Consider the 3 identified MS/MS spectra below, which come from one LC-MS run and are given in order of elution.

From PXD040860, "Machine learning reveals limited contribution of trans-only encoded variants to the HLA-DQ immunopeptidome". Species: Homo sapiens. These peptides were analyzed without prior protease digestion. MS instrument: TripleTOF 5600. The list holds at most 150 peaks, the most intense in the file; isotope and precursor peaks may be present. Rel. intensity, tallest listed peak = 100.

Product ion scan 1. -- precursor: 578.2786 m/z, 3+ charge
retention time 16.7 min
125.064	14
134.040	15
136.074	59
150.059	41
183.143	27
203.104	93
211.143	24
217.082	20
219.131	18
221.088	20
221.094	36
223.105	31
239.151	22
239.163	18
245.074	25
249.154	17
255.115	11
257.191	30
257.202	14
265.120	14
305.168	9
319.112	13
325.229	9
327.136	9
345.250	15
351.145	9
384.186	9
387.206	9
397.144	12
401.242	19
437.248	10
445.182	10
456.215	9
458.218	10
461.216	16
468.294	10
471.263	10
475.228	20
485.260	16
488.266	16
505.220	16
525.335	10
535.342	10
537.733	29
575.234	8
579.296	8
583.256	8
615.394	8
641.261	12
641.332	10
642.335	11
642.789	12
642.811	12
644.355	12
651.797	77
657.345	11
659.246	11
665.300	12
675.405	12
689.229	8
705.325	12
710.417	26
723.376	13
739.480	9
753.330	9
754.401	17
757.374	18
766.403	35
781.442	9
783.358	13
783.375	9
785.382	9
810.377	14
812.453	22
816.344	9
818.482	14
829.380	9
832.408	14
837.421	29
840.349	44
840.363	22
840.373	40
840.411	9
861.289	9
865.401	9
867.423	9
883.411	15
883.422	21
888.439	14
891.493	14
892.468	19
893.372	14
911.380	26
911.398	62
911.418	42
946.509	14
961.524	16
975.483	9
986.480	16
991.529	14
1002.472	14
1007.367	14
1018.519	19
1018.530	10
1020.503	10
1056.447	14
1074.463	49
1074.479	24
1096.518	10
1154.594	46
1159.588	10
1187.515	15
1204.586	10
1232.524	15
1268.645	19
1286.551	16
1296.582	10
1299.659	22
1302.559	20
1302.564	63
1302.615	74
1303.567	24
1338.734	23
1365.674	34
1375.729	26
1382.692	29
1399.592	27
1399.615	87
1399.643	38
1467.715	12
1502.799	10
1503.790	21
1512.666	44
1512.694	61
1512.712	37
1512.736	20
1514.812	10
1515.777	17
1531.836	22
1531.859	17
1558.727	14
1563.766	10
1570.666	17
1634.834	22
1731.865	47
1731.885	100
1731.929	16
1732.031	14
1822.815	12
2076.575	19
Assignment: GSRHGSEEAYIDPIAM
Confidence: confident
Precursor mass error: +14.6 ppm
Cleavages seen: 7 of 15
Fragment annotation:
m/z 136.074: immonium Y
m/z 150.059: y1
m/z 221.094: y2
m/z 537.733: b10++
m/z 641.332: y6-H2O
m/z 642.789: b12-H2O++
m/z 651.797: b12++
m/z 783.358: b15-H2O++
m/z 829.380: y15-H2O++
m/z 840.363: b8
m/z 883.411: a9
m/z 893.372: b9-H2O
m/z 911.398: b9
m/z 1056.447: b10-H2O
m/z 1074.463: b10
m/z 1302.564: b12
m/z 1303.567: b12 13C
m/z 1399.615: b13
m/z 1512.712: b14

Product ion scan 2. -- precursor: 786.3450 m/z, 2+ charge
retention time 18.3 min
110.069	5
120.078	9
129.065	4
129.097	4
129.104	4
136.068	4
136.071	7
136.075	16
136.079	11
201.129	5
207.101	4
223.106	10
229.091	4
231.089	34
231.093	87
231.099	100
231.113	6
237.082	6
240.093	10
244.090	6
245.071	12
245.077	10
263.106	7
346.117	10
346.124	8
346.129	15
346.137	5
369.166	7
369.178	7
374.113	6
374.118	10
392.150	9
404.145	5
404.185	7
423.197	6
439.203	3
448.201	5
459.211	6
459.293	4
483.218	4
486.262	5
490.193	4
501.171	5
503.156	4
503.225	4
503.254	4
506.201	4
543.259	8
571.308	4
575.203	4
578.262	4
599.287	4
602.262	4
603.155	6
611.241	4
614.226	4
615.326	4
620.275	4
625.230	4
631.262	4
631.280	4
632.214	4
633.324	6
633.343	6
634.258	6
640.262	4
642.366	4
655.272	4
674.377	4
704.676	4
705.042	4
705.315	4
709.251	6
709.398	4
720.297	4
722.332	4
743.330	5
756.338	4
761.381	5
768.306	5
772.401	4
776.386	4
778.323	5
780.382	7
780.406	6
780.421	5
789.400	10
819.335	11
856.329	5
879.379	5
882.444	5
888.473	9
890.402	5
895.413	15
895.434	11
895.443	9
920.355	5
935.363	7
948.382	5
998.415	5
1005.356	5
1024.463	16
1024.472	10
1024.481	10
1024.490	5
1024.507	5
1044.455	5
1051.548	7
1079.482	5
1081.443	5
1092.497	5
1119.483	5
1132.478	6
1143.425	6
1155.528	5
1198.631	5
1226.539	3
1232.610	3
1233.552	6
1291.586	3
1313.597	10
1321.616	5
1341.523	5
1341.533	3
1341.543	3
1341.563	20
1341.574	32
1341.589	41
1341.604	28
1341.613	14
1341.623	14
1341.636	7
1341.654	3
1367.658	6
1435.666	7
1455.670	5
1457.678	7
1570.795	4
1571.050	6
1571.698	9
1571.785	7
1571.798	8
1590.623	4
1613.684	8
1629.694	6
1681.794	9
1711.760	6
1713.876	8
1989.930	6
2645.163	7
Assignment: KTQQFFDEMADPD
Confidence: confident
Precursor mass error: +9.2 ppm
Cleavages seen: 8 of 12
Fragment annotation:
m/z 120.078: immonium F
m/z 231.099: y2
m/z 346.124: y3
m/z 439.203: b7-H2O++
m/z 486.262: b4
m/z 578.262: b9++
m/z 615.326: b5-H2O
m/z 633.343: b5
m/z 780.406: b6
m/z 895.434: b7
m/z 1024.472: b8
m/z 1155.528: b9
m/z 1226.539: b10
m/z 1313.597: a11
m/z 1341.574: b11

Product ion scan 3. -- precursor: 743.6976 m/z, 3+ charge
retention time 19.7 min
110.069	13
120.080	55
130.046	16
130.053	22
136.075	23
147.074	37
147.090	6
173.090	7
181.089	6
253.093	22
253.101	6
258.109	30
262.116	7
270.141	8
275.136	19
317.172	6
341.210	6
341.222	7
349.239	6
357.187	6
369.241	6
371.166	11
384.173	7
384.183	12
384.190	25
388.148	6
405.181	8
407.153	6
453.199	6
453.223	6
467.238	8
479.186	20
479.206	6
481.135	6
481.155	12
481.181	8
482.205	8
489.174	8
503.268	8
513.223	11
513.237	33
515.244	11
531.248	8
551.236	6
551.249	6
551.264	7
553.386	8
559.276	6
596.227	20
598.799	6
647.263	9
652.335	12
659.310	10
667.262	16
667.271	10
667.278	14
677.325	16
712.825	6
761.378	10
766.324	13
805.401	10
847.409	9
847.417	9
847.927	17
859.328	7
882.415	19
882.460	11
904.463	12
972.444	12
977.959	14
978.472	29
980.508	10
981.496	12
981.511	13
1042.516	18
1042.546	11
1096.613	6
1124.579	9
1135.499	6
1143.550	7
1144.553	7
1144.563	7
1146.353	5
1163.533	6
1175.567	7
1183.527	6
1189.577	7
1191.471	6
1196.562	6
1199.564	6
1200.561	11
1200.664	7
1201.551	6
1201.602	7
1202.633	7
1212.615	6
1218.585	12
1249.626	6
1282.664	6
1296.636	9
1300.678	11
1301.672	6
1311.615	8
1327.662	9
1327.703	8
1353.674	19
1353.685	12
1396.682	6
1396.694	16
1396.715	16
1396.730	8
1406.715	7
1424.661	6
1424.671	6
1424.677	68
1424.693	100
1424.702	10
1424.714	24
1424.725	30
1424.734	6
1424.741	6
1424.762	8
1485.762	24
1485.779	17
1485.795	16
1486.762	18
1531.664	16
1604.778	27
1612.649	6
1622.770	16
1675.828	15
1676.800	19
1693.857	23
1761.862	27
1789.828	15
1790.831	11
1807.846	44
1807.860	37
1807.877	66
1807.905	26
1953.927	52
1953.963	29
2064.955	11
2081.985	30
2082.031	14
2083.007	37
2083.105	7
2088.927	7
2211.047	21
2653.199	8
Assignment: IDDHDAVLRFNGAPTANFQQ
Confidence: confident
Precursor mass error: +4.4 ppm
Cleavages seen: 12 of 19
Fragment annotation:
m/z 110.069: immonium H
m/z 120.080: immonium F
m/z 130.053: y1-NH3
m/z 147.074: y1
m/z 258.109: y2-NH3
m/z 270.141: internal APT
m/z 275.136: y2
m/z 384.190: internal PTAN
m/z 405.181: y3-NH3
m/z 596.227: b5
m/z 659.310: internal PTANFQ
m/z 667.271: b6
m/z 677.325: b12++
m/z 712.825: b13++
m/z 761.378: b14++
m/z 766.324: b7
m/z 805.401: y7
m/z 847.417: b16++
m/z 847.927: b16++ 13C
m/z 904.463: b17++
m/z 977.959: b18++
m/z 978.472: b18++ 13C
m/z 1296.636: b11
m/z 1353.674: b12
m/z 1396.694: a13
m/z 1406.715: b13-H2O
m/z 1424.693: b13
m/z 1604.778: b15-H2O
m/z 1622.770: b15
m/z 1675.828: b16-H2O
m/z 1676.800: b16-NH3
m/z 1693.857: b16
m/z 1789.828: b17-H2O
m/z 1790.831: b17-H2O 13C
m/z 1807.877: b17
m/z 2064.955: b19-H2O